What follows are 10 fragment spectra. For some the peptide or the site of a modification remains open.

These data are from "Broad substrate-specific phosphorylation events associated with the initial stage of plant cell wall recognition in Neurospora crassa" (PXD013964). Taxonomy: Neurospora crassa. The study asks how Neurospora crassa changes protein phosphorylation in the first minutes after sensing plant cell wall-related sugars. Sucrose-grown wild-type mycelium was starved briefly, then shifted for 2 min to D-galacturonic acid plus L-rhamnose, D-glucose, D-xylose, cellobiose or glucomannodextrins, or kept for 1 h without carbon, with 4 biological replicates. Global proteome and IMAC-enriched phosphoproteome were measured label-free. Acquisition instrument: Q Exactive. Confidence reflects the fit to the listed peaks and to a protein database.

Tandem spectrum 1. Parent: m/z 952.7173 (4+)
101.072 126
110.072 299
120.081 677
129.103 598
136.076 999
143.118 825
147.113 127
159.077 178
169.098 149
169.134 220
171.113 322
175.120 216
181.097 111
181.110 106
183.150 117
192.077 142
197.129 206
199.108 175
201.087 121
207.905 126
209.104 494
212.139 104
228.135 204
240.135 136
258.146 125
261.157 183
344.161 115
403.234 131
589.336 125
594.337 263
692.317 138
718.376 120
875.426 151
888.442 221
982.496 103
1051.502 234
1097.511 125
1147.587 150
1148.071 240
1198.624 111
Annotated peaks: nothing assigned
Potential peptides: unidentified
Observed mass: 3806.840 Da

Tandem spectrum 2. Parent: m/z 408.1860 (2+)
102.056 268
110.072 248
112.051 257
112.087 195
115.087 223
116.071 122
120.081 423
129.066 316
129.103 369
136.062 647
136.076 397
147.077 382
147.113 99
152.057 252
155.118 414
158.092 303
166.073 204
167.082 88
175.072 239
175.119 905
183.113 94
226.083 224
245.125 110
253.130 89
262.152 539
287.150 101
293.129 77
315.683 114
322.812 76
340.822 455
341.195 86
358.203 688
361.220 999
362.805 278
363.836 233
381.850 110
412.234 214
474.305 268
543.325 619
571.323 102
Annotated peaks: 112.087 = R-NH3 immonium | 147.077 = a(2)+ | 158.092 = y(1)-NH3+ | 175.072 = b(2)+ | 175.119 = y(1)+ | 245.125 = y(2)-NH3+ | 262.152 = y(2)+ | 315.683 = y(6)-H3PO4++ | 361.220 = y(3)+ | 474.305 = y(4)+ | 543.325 = y(5)-H3PO4+
Potential peptides: {"SSS[Phospho]LVSR": "98%"}
Observed mass: 814.357 Da

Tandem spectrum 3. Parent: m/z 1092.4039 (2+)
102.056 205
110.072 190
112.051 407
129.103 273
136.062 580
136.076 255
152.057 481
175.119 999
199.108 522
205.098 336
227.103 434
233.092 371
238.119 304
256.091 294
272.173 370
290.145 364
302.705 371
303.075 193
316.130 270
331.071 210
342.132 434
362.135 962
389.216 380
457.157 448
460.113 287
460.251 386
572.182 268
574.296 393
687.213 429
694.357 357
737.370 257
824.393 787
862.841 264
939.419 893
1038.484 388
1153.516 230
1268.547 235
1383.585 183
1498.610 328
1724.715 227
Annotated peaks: 102.056 = E immonium | 136.076 = Y immonium | 175.119 = y(1)+ | 199.108 = int(EP-CO) | 227.103 = int(EP) | 233.092 = b(2)-H3PO4+ | 290.145 = y(2)+ | 303.075 = a(2)+ | 331.071 = b(2)+ | 342.132 = int(PED) | 362.135 = b(3)-H3PO4+ | 389.216 = y(3)+ | 457.157 = int(PEDD) | 460.113 = b(3)+ | 460.251 = y(4)+ | 572.182 = int(PEDDD) | 574.296 = y(5)+ | 687.213 = int(PEDDDD) | 737.370 = y(6)+ | 824.393 = y(7)+ | 862.841 = y(15)++ | 939.419 = y(8)+ | 1038.484 = y(9)+ | 1153.516 = y(10)+ | 1268.547 = y(11)+ | 1383.585 = y(12)+ | 1498.610 = y(13)+ | 1724.715 = y(15)+
Potential peptides: {"S[Phospho]YEPEDDDDVDSYNAVDR": "99%"}
Observed mass: 2182.793 Da

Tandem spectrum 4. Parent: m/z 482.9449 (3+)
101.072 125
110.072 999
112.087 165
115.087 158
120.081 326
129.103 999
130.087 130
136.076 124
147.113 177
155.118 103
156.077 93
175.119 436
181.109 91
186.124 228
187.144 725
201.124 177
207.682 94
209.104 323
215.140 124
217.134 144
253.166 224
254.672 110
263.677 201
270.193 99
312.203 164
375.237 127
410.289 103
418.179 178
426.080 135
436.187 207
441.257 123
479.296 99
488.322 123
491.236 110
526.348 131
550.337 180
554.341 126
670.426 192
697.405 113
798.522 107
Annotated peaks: 110.072 = H immonium | 112.087 = R-NH3 immonium | 175.119 = y(1)+ | 187.144 = a(2)+ | 215.140 = b(2)+ | 270.193 = y(2)-H2O+ | 375.237 = y(3)+ | 488.322 = y(4)+ | 670.426 = y(6)-H3PO4+ | 798.522 = y(7)-H3PO4+
Potential peptides: {"TLAHKKS[Phospho]ILSLR": "99%"}
Observed mass: 1445.813 Da

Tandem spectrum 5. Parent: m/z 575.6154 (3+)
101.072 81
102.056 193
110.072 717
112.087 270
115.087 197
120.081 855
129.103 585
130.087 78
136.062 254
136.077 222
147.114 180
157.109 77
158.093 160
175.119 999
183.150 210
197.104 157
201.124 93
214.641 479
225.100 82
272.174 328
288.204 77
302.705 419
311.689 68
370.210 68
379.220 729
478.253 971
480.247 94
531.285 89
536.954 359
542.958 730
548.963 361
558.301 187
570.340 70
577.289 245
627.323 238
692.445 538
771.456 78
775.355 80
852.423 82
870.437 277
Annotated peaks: nothing assigned
Potential peptides: no confident match
Observed mass: 1723.824 Da

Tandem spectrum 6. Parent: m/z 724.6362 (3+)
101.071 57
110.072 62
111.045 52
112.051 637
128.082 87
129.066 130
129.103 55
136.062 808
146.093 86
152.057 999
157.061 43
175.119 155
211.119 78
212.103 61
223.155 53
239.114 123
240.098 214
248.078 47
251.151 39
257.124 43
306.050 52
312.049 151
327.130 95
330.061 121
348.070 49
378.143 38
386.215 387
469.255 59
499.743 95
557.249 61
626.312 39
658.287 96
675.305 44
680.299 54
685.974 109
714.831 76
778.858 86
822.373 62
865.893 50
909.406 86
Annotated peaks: 101.071 = a(1)+ | 175.119 = y(1)+ | 239.114 = b(2)-H2O+ | 240.098 = b(2)-NH3+ | 257.124 = b(2)+ | 327.130 = b(3)-NH3+ | 386.215 = y(3)+ | 469.255 = y(4)-H3PO4+ | 499.743 = y(9)-H3PO4++ | 557.249 = b(6)-H2O+ | 658.287 = y(12)-H3PO4++ | 714.831 = y(13)-H3PO4++ | 778.858 = y(15)-H3PO4++ | 822.373 = y(16)-H3PO4++ | 865.893 = y(17)-H3PO4++ | 909.406 = y(18)-H3PO4++
Potential peptides: {"QQSSSGAISDDNSGRDT[Phospho]PNR": "85%", "QQSSSGAISDDNS[Phospho]GRDTPNR": "10%"}
Too few site-determining ions to place the modification firmly.
Observed mass: 2170.887 Da

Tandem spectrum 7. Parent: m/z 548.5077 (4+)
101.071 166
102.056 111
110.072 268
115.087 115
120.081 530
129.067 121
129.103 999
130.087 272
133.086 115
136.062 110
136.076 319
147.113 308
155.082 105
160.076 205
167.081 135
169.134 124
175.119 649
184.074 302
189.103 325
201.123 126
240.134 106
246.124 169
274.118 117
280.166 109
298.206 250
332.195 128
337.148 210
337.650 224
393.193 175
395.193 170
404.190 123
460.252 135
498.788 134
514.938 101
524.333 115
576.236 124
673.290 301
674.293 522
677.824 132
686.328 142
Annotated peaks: nothing assigned
Potential peptides: no confident match
Observed mass: 2190.002 Da

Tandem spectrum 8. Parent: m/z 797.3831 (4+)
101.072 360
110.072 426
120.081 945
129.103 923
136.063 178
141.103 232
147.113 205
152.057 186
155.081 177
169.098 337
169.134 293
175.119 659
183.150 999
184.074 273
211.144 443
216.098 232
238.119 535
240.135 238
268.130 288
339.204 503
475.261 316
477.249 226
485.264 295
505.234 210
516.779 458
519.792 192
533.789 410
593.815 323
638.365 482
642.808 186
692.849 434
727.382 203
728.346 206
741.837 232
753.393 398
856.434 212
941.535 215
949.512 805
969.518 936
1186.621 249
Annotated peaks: nothing assigned
Potential peptides: unknown
Observed mass: 3185.503 Da

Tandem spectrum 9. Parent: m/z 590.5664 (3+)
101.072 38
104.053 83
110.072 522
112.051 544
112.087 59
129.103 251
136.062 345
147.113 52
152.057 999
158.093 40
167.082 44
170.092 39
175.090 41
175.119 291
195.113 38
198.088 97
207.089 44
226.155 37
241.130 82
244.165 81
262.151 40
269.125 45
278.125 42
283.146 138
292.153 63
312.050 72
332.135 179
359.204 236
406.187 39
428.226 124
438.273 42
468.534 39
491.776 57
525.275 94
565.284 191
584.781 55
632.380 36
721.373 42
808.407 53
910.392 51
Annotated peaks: 101.072 = a(2)+ | 104.053 = M immonium | 110.072 = H immonium | 112.087 = R-NH3 immonium | 158.093 = y(1)-NH3+ | 175.119 = y(1)+ | 198.088 = b(3)-H3PO4+ | 262.151 = y(2)+ | 269.125 = b(4)-H3PO4+ | 283.146 = y(5)-H3PO4++ | 332.135 = y(5)++ | 359.204 = y(3)+ | 406.187 = b(5)-H3PO4+ | 428.226 = y(4)-H3PO4+ | 565.284 = y(5)-H3PO4+ | 584.781 = y(12)-H3PO4++ | 721.373 = y(7)-H3PO4+ | 808.407 = y(8)-H3PO4+ | 910.392 = b(11)-H3PO4+
Potential peptides: {"AGS[Phospho]AHGTMASGVHS[Phospho]PSR": "98%"}
Observed mass: 1768.677 Da

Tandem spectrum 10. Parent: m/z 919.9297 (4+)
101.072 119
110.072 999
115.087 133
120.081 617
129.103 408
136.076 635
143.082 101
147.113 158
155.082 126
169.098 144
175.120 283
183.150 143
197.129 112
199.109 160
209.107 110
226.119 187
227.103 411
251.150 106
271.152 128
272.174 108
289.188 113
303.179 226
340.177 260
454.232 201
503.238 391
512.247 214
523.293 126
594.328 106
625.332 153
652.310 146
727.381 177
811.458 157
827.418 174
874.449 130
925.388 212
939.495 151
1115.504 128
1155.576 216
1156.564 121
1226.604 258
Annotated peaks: nothing assigned
Potential peptides: not identified
Observed mass: 3675.690 Da